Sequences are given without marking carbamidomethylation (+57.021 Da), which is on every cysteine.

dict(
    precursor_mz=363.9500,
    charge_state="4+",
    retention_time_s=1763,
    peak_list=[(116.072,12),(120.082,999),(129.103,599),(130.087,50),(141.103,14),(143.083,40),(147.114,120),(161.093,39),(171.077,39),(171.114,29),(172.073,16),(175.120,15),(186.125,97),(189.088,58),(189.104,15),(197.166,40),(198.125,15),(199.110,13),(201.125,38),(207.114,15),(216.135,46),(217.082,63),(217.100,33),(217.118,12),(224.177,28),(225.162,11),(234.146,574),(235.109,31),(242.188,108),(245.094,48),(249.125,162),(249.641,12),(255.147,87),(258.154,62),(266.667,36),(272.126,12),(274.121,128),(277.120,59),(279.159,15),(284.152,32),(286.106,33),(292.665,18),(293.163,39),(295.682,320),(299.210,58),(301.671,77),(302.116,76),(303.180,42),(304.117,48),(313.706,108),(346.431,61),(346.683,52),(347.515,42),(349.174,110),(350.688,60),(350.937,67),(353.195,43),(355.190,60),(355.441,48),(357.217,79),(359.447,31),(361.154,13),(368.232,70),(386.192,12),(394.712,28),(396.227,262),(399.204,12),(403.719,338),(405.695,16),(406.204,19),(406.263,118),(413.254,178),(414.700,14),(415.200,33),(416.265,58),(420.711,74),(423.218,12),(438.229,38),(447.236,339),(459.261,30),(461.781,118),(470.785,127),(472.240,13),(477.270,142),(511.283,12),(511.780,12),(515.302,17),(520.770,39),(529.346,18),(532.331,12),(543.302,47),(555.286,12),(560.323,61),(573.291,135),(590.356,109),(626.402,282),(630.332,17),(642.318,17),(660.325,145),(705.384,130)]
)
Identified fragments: 120.082: immonium F; 129.103: y1-H2O; 130.087: y1-NH3; 141.103: b3-H2O++; 147.114: y1; 161.093: int. ST-CO; 171.077: int. ST-H2O; 171.114: int. IG; 172.073: int. GN; 189.088: int. ST; 198.125: b4-H2O++; 207.114: int. FS-CO; 216.135: y2-H2O; 217.082: int. TD; 217.100: int. FS-H2O; 217.118: y2-NH3; 224.177: b2-H2O; 225.162: b2-NH3; 234.146: y2; 235.109: int. FS; 242.188: b2; 286.106: int. STD-H2O; 295.682: y5++; 299.210: b3; 304.117: int. STD; 347.515: y9+++; 349.174: y3; 353.195: y6++; 357.217: int. DIK; 359.447: precursor-H2O++++; 394.712: y7-H2O++; 396.227: b4-NH3; 403.719: y7++; 413.254: b4; 423.218: b8-H2O++; 438.229: y8-H2O++; 447.236: y8++; 459.261: y4-H2O; 472.240: int. DIKD; 477.270: y4; 520.770: y9++; 532.331: a5; 543.302: b5-NH3; 560.323: b5; 590.356: y5; 630.332: b6-NH3; 705.384: y6
Ranking: {"KIGNFSTDIKDSK": 0.99}
PTMs: none
Intensity explained: 65%
Bonds covered: 11 of 12
Protein's organism: Homo sapiens
Observed mass: 1451.771 Da

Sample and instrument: Organism(s): Homo sapiens. Fragmentation was done with HCD.